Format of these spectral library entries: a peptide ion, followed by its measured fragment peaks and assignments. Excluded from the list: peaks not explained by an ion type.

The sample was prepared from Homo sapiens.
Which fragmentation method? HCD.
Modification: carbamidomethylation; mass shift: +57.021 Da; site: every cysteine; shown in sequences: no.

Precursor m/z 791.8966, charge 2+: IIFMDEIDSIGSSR
<peaks>
  1356.623:0.27 = y12
  1209.558:0.21 = y11
  1078.501:0.76 = y10
  963.476:0.20 = y9
  834.429:0.15 = y8
  721.348:0.80 = y7
  606.320:0.92 = y6
  406.206:0.24 = y4
  394.143:0.16 = FMD internal
  349.181:0.15 = y3
  227.175:0.74 = b2
  199.181:1.00 = a2
  175.119:0.25 = y1
  120.081:0.16 = immonium F
</peaks>
Probability correct: 99%

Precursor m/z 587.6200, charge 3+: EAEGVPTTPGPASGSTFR
<peaks>
  976.488:1.00 = y10
  879.427:0.69 = y9
  822.411:0.67 = y8
  725.363:0.56 = y7
  654.320:0.95 = y6
  567.290:0.50 = y5
  539.271:0.13 = y11²⁺
  530.264:0.20 = y11-H2O²⁺
  488.749:0.95 = y10²⁺
  486.221:0.41 = b5
  458.226:0.19 = a5
  440.216:0.21 = y9²⁺
  411.708:0.66 = y8²⁺
  369.141:0.51 = b4-H2O
  312.119:0.16 = b3-H2O
  201.088:0.13 = b2
  187.072:0.23 = EG internal
  183.077:0.24 = b2-H2O
  175.119:0.15 = y1
  155.082:0.48 = PG internal
  120.081:0.45 = immonium F
</peaks>
Probability correct: 99%

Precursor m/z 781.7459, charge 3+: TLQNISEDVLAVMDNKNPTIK
<peaks>
  1343.729:0.22 = y12
  1230.650:0.33 = y11
  1159.612:0.27 = y10
  1065.049:0.15 = y19²⁺
  1060.542:0.44 = y9
  1056.534:0.15 = y19-NH3²⁺
  1001.021:0.23 = y18²⁺
  943.997:0.17 = y17²⁺
  929.502:0.20 = y8
  887.453:0.64 = y16²⁺
  843.937:0.11 = y15²⁺
  814.478:0.15 = y7
  779.421:0.13 = y14²⁺
  672.373:0.08 = y12²⁺
  572.337:0.12 = y5
  570.328:0.09 = b5
  458.296:0.30 = y4
  457.241:0.16 = b4
  431.175:0.12 = SEDV internal
  343.196:0.10 = b3
  332.108:0.18 = SED internal
  243.108:0.22 = QN internal
  215.138:0.25 = b2
  187.144:1.00 = a2
</peaks>
Probability correct: 99%